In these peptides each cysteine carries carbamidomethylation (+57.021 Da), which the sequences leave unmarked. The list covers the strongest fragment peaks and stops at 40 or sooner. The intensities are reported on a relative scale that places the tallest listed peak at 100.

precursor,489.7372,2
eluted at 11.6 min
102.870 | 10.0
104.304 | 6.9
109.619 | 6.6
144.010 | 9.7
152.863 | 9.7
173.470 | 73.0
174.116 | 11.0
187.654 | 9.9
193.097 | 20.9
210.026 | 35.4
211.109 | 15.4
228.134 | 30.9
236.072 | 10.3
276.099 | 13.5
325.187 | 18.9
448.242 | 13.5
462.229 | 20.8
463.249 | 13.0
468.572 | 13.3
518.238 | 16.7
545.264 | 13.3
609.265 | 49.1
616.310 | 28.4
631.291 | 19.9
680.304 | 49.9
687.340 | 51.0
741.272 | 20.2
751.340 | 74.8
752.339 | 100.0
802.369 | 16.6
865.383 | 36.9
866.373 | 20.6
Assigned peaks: {"y4": 462.229, "y5": 609.265, "y6": 680.304, "y7": 751.340, "y8": 865.383, "b2": 228.134, "y5-CH4SO": 545.264, "y7-CH4SO": 687.340, "b2-NH3": 211.109}
Likeliest peptide: LNAAM(+15.99)SEAR (99%)
PTMs: oxidation on M5
Precursor error: -0.2 ppm
Share of listed intensity explained: 41%
Bond coverage: 5 of 8
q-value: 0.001

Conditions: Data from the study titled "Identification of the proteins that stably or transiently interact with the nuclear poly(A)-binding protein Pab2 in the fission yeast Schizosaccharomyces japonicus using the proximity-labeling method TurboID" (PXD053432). This one is from Schizosaccharomyces japonicus. Digestion protease: trypsin. Mass spectrometer: Orbitrap Fusion. Fragmentation method: HCD.